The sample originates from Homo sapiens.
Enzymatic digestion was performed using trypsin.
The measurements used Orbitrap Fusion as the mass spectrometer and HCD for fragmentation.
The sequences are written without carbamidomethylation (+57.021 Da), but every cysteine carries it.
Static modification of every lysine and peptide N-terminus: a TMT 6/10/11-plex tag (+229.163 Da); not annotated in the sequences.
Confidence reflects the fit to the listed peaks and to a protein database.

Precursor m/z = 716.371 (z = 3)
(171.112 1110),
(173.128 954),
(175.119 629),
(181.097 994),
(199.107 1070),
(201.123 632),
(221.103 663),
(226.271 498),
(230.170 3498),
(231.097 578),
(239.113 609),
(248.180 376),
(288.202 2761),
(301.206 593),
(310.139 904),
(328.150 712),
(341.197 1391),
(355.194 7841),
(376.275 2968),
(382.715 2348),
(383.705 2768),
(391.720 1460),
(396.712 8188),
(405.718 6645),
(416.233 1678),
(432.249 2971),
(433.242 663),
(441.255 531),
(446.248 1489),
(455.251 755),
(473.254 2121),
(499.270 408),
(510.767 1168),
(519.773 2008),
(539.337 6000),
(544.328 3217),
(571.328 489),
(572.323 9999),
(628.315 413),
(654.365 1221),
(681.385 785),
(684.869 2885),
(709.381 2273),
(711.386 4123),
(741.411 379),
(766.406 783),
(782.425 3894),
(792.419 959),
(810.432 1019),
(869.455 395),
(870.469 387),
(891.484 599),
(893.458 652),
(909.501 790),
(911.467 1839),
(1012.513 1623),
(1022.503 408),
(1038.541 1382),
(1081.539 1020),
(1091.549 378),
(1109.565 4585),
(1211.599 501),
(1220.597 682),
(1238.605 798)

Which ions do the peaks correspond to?
171.112 is internal-PT-CO; 173.128 is internal-TV-CO; 181.097 is internal-PT-H2O; 199.107 is internal-PT; 201.123 is internal-TV; 221.103 is internal-HT-H2O; 230.170 is intact tag; 231.097 is internal-TE; 239.113 is internal-HT; 301.206 is b_1; 310.139 is internal-EPT-H2O; 328.150 is internal-EPT; 355.194 is b_5++; 376.275 is y_1; 396.712 is b_6-H2O++; 405.718 is b_6++; 416.233 is b_2; 446.248 is b_7-H2O++; 455.251 is b_7++; 473.254 is b_3; 510.767 is b_8-H2O++; 519.773 is b_8++; 539.337 is y_2; 544.328 is a_4; 572.323 is b_4; 654.365 is y_3; 681.385 is a_5; 709.381 is b_5; 711.386 is y_4; 782.425 is y_5; 792.419 is b_6-H2O; 810.432 is b_6; 891.484 is b_7-H2O; 893.458 is y_6-H2O; 909.501 is b_7; 911.467 is y_6; 1012.513 is y_7; 1038.541 is b_8; 1091.549 is y_8-H2O; 1109.565 is y_8; 1220.597 is y_9-H2O; 1238.605 is y_9

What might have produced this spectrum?
ADGVHTVEPTEAGDYK
Probability: 99%

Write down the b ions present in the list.
b1, b2, b3, b4, b5, b6, b7 and b8.

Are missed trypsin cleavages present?
Missed cleavages: none.

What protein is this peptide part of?
Transmembrane emp24 domain-containing protein 1 (TMED1, Q13445), residues 89 to 104.

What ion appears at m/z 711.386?
The peak at m/z 711.386 belongs to y_4, i.e. the last 4 residues (GDYK), charge 1+.